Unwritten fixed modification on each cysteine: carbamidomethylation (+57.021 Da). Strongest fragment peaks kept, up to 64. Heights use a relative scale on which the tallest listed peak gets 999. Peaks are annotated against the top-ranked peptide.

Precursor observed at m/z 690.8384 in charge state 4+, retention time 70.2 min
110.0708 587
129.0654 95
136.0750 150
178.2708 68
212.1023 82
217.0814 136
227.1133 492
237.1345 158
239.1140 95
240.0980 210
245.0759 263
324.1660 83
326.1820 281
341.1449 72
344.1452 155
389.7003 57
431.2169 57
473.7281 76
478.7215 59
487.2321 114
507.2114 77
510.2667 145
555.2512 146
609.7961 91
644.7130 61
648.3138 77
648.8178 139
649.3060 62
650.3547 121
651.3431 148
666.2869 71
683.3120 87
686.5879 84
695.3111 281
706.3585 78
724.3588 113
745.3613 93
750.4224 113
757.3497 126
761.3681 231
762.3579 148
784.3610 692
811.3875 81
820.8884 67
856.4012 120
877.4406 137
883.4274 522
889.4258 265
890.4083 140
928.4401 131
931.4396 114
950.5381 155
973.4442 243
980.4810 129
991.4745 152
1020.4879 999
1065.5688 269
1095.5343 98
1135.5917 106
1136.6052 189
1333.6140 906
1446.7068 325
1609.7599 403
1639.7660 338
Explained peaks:
110.0708 imm. H
136.0750 imm. Y
212.1023 y4-H2O++
227.1133 y2+
237.1345 internal HV
239.1140 b2-H2O+
240.0980 b2-NH3+
324.1660 b6-H2O++
326.1820 y3+
341.1449 b3-NH3+
344.1452 internal LDD
507.2114 internal DDIY
510.2667 b5-H2O+
555.2512 y6+
609.7961 b11-H2O++
648.3138 b6-NH3+
648.8178 y12++
666.2869 y7-NH3+
683.3120 y7+
686.5879 prec-NH3++++
761.3681 b7-H2O+
762.3579 b7-NH3+
784.3610 y8+
811.3875 y15-H2O++
883.4274 y9+
889.4258 b8-H2O+
890.4083 b8-NH3+
980.4810 b17-NH3++
991.4745 y18++
1020.4879 y10+
1333.6140 b12-H2O+
1446.7068 b13-H2O+
1609.7599 b14-H2O+
1639.7660 y15+
Potential peptides: {"QQTGLHNQTLDDIYIHVTQGGDVHA": "90%"}
Mods: none | Molecular formula: C118H182N36O41 | Error: -0.7 ppm | Intensity explained: 70% | Backbone bonds with an ion: 10 of 24 | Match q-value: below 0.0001 | Neutral mass: 2759.324 Da

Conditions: The sample comes from Staphylococcus aureus. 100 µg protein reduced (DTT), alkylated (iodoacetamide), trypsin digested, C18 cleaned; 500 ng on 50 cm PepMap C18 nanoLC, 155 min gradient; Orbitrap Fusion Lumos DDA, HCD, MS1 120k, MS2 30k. Protease: trypsin. Recorded on Orbitrap Fusion Lumos.